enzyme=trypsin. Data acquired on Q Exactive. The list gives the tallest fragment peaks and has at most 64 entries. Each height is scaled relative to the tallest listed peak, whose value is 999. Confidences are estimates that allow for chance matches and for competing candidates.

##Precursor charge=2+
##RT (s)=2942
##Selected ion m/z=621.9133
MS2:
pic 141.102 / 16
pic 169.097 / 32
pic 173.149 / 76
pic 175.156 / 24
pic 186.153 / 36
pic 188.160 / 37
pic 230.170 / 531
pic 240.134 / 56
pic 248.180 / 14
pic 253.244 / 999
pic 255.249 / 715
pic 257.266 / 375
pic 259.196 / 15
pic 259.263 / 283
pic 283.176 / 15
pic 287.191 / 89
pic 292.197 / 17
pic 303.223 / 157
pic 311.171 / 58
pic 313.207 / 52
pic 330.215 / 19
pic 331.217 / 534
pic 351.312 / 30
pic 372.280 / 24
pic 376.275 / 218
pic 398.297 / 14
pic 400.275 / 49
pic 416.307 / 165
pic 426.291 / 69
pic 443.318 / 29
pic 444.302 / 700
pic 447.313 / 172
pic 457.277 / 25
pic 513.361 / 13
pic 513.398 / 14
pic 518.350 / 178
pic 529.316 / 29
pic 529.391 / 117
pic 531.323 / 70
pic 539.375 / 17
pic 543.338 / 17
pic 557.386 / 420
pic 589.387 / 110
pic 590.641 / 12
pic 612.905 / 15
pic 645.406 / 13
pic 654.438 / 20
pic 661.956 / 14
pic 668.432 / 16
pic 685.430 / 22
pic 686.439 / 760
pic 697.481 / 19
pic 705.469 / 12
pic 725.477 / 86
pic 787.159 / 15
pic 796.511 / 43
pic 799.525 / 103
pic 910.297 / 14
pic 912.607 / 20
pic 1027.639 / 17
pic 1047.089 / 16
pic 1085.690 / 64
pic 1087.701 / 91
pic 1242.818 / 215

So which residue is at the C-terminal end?
The residue is lysine (K).

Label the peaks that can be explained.
376.275 -> y1 +K(+229.16), 447.313 -> y2 +A, 518.350 -> y3 +A, 589.387 -> y4 +A, 686.439 -> y5 +P, 799.525 -> y6 +L, 912.607 -> y7 +L, 331.217 -> b1 +(+229.16)-T, 444.302 -> b2 +L, 557.386 -> b3 +L, 654.438 -> b4 +P, 725.477 -> b5 +A, 796.511 -> b6 +A, 426.291 -> b2-H2O, 539.375 -> b3-H2O, 303.223 -> a1, 416.307 -> a2, 529.391 -> a3, 697.481 -> a5, 612.905 -> parent-H2O^2, 1242.818 -> parent, 141.102 -> internal PA-CO, 169.097 -> internal PA, 240.134 -> internal PAA, 311.171 -> internal PAAA, 230.170 -> whole tag

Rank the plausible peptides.
(+229.16)-TLLPAAAK(+229.16)
Probability correct: 99%

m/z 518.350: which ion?
Ion y3 is the peak at m/z 518.350: the last 3 residues (AAK), charge 1+.

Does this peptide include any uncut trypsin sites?
Count: 0.